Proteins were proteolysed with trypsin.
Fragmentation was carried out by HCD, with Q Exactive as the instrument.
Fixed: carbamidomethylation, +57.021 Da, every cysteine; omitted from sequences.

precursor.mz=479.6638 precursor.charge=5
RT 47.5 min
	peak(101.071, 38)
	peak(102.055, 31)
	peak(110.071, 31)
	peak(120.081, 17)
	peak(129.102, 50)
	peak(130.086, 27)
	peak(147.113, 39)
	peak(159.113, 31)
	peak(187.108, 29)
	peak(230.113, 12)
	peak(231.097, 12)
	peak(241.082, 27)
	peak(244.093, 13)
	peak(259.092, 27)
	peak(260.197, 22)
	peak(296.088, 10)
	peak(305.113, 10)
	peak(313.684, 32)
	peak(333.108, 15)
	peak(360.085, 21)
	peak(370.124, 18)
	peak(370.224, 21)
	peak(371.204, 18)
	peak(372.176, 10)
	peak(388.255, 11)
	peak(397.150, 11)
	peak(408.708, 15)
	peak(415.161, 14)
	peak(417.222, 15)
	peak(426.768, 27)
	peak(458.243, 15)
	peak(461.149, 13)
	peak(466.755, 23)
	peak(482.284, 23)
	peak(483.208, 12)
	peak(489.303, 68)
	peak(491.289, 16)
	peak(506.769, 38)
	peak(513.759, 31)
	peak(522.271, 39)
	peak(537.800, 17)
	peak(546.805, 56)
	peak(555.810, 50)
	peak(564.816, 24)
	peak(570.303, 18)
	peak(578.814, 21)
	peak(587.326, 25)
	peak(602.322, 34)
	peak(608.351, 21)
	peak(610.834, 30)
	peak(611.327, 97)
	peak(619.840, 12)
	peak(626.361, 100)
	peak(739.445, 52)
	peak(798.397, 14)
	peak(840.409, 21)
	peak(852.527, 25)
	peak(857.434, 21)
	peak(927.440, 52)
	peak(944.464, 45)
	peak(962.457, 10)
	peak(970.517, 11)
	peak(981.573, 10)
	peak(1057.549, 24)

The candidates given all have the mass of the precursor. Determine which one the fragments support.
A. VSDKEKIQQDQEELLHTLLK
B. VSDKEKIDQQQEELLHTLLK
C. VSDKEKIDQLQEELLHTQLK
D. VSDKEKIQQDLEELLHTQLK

The answer is C. Per candidate, the matched b and y ions number 3 for A, 5 for B, 18 for C and 14 for D.

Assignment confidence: 99%
What each peak is: Imm-Q at 101.071 | Imm-E at 102.055 | Imm-H at 110.071 | y1-H2O at 129.102 | y1-NH3 at 130.086 | y1 at 147.113 | a2 at 159.113 | b2 at 187.108 | int(TQ) at 230.113 | int(EE-CO) at 231.097 | int(EE-H2O) at 241.082 | int(DQ) at 244.093 | int(EE) at 259.092 | y2 at 260.197 | y5^2 at 313.684 | y6^2 at 370.224 | int(EEL) at 372.176 | y3 at 388.255 | y7^2 at 426.768 | b8^2 at 458.243 | y8-H2O^2 at 482.284 | y4 at 489.303 | y8^2 at 491.289 | b9-NH3^2 at 513.759 | b9^2 at 522.271 | y9-H2O^2 at 546.805 | y9^2 at 555.810 | b10-NH3^2 at 570.303 | b10^2 at 578.814 | y5-H2O at 608.351 | y10-H2O^2 at 610.834 | y10-NH3^2 at 611.327 | y10^2 at 619.840 | y5 at 626.361 | y6 at 739.445 | y7 at 852.527 | y8 at 981.573